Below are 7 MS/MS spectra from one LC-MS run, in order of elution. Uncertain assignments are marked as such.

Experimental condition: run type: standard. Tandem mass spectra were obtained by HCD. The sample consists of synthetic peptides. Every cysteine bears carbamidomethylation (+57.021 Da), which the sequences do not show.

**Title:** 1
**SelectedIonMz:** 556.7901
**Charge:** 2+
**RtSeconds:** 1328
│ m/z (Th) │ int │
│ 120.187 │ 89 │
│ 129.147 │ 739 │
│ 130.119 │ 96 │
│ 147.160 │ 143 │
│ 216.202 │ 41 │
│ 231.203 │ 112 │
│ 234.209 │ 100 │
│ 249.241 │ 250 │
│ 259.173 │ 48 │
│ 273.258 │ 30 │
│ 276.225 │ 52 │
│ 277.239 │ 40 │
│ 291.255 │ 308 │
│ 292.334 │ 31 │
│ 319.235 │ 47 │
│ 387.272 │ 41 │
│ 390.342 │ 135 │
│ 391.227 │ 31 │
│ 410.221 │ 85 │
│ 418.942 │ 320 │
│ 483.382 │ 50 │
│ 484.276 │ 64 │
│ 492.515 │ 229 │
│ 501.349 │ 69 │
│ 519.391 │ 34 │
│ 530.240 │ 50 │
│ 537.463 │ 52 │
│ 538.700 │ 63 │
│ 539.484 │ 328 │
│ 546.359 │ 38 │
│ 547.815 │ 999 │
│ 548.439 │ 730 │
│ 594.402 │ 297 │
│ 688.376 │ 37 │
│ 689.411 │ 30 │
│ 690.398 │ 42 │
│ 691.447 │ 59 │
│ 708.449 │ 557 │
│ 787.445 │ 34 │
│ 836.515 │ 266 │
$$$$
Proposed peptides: {"EFKNGFVGSK": "low"}
Precursor neutral mass: 1111.566 Da
Peak annotations:
410.221,y8-NH3(2+)

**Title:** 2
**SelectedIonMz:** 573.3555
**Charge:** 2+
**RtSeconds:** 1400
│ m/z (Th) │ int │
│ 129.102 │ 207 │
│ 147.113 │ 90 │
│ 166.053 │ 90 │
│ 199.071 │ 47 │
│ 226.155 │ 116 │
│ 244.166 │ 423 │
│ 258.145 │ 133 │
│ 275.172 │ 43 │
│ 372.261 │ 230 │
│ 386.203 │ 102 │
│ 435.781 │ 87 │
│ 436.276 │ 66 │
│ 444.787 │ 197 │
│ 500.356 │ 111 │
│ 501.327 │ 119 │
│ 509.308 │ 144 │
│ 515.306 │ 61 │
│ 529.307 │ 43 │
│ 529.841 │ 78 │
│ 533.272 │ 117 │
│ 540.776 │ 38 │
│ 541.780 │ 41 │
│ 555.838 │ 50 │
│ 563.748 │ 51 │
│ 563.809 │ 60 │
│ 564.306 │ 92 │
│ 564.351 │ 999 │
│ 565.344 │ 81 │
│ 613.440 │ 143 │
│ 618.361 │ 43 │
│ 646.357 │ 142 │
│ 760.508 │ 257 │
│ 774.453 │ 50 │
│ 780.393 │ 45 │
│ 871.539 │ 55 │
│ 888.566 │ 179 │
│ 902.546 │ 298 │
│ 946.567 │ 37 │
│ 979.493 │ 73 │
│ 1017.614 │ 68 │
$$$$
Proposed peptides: {"SGIQFLKKPK": "high"}
PTMs: none
Theoretical neutral mass: 1144.6968 Da
Precursor mass error: -0.3 ppm
Precursor neutral mass: 1144.696 Da
Peak annotations:
129.102,y1-H2O
147.113,y1
226.155,y2-H2O
244.166,y2
258.145,b3
372.261,y3
386.203,b4
436.276,y7-NH3(2+)
444.787,y7(2+)
500.356,y4
501.327,y8(2+)
529.841,y9(2+)
533.272,b5
564.351,precursor-H2O(2+)
613.440,y5
618.361,a6
646.357,b6
760.508,y6
774.453,b7
871.539,y7-NH3
888.566,y7
902.546,b8

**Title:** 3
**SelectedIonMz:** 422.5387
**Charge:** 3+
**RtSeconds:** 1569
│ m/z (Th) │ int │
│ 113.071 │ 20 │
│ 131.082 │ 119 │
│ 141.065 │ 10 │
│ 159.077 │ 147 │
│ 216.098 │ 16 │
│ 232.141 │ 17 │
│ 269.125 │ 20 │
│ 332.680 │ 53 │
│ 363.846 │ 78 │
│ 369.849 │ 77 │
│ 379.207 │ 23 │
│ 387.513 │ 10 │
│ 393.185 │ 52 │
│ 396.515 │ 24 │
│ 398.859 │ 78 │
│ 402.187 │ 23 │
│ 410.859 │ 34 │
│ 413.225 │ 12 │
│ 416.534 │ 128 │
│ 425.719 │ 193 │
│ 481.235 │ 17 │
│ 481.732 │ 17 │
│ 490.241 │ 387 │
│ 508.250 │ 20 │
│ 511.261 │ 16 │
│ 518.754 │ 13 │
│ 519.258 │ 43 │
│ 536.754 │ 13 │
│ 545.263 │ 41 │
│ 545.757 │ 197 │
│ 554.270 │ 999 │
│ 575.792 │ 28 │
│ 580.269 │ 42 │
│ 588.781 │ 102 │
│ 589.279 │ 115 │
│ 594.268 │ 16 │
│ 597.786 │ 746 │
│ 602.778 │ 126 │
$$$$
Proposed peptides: {"ASQEWREFGR": "high"}
PTMs: none
Theoretical neutral mass: 1264.5949 Da
Precursor mass error: -0.5 ppm
Precursor neutral mass: 1264.594 Da
Peak annotations:
131.082,a2
141.065,b2-H2O
159.077,b2
216.098,internal SQ
232.141,y2
269.125,b3-H2O
332.680,y5(2+)
369.849,y8(3+)
379.207,y3
398.859,y9(3+)
416.534,precursor-H2O(3+)
425.719,y6(2+)
481.235,y7-H2O(2+)
481.732,y7-NH3(2+)
490.241,y7(2+)
508.250,y4
545.263,y8-H2O(2+)
545.757,y8-NH3(2+)
554.270,y8(2+)
588.781,y9-H2O(2+)
589.279,y9-NH3(2+)
597.786,y9(2+)

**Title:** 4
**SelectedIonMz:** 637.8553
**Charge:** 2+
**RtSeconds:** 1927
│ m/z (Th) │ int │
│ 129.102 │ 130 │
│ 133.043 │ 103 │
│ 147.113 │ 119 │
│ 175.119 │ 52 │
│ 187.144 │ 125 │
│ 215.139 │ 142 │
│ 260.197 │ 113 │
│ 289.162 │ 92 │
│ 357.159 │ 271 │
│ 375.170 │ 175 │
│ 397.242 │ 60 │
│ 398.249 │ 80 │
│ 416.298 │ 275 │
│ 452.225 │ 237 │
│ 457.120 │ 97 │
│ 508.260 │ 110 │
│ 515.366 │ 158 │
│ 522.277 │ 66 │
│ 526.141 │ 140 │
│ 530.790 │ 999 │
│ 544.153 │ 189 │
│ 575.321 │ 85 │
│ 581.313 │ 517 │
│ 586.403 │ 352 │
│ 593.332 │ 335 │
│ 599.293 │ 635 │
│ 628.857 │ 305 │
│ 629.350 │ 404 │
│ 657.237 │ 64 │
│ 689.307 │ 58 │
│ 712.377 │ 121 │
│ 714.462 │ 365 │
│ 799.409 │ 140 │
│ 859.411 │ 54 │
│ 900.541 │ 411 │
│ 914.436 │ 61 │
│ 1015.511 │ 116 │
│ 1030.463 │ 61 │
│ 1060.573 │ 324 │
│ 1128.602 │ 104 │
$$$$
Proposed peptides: {"LTCWQAVRLK": "high"}
PTMs: only the fixed ones
Theoretical neutral mass: 1273.6965 Da
Precursor mass error: -0.4 ppm
Precursor neutral mass: 1273.696 Da
Peak annotations:
129.102,y1-H2O
133.043,Imm-C(cam)
147.113,y1
187.144,a2
215.139,b2
260.197,y2
357.159,b3-H2O
375.170,b3
416.298,y3
508.260,b8(2+)
515.366,y4
522.277,y8-NH3(2+)
530.790,y8(2+)
581.313,y9(2+)
586.403,y5
628.857,precursor-H2O(2+)
689.307,b5
714.462,y6
859.411,b7
900.541,y7
1015.511,b8
1060.573,y8
1128.602,b9

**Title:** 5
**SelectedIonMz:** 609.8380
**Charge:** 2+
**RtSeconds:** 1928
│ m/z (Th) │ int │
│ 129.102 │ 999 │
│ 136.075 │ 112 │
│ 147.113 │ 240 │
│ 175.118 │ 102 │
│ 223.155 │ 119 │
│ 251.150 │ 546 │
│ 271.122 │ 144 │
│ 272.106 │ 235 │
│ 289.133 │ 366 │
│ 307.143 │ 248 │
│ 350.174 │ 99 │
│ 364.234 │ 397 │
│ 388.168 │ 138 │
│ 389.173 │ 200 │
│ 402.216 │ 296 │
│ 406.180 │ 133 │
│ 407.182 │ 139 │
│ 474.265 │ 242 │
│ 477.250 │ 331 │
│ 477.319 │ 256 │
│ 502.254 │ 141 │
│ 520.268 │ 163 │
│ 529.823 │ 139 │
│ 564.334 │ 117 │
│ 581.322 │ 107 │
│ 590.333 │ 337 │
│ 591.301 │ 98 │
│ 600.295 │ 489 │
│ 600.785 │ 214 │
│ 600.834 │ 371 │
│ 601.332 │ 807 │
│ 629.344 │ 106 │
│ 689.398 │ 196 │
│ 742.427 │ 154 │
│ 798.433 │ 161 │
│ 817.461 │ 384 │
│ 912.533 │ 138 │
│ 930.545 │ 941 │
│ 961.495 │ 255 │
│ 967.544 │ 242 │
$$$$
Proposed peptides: {"CKLQVLGLCK": "high"}
PTMs: only the fixed ones
Theoretical neutral mass: 1217.6624 Da
Precursor mass error: -0.8 ppm
Precursor neutral mass: 1217.661 Da
Peak annotations:
129.102,y1-H2O
147.113,y1
271.122,b2-H2O
272.106,b2-NH3
289.133,b2
307.143,y2
402.216,b3
477.250,y4
529.823,y9(2+)
590.333,y5
600.834,precursor-H2O(2+)
629.344,b5
689.398,y6
742.427,b6
817.461,y7
912.533,b8
930.545,y8

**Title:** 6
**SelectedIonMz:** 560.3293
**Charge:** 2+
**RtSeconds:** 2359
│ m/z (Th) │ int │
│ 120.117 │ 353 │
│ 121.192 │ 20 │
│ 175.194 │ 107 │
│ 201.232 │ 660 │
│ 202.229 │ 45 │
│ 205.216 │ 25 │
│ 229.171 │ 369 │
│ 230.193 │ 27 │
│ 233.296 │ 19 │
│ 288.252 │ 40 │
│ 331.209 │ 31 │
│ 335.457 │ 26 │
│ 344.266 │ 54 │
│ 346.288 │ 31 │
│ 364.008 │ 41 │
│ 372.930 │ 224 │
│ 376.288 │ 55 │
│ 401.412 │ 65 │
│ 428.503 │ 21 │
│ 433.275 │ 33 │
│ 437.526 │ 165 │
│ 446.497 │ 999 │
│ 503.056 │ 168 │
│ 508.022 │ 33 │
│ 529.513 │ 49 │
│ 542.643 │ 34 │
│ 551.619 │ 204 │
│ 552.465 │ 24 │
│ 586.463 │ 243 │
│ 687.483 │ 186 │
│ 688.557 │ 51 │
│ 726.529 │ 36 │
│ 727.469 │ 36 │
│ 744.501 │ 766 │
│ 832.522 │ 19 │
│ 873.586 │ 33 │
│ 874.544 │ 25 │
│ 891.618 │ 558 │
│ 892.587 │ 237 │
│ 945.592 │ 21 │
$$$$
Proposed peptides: {"DLFGTGKLIR": "low"}
Precursor neutral mass: 1118.644 Da
Peak annotations: no ion series assigned

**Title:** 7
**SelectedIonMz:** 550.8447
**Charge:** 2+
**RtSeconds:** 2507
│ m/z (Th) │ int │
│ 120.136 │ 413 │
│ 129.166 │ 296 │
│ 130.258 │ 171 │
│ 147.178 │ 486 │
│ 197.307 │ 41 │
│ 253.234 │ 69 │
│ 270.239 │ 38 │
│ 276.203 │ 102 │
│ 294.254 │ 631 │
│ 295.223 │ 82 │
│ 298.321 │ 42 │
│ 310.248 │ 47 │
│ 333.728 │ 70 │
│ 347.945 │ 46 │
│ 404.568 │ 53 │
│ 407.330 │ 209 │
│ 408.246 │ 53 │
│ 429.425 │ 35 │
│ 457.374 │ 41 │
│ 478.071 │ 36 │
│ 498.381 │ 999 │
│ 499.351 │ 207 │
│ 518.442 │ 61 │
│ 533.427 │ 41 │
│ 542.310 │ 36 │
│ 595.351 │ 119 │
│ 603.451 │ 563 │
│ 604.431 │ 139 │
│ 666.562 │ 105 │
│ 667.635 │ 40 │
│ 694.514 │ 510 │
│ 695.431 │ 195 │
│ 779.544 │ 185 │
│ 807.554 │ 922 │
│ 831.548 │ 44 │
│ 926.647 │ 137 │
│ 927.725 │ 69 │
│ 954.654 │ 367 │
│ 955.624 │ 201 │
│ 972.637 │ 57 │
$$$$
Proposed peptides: {"LRLDPVLFK": "low"}
Precursor neutral mass: 1099.675 Da
Peak annotations:
595.351,b5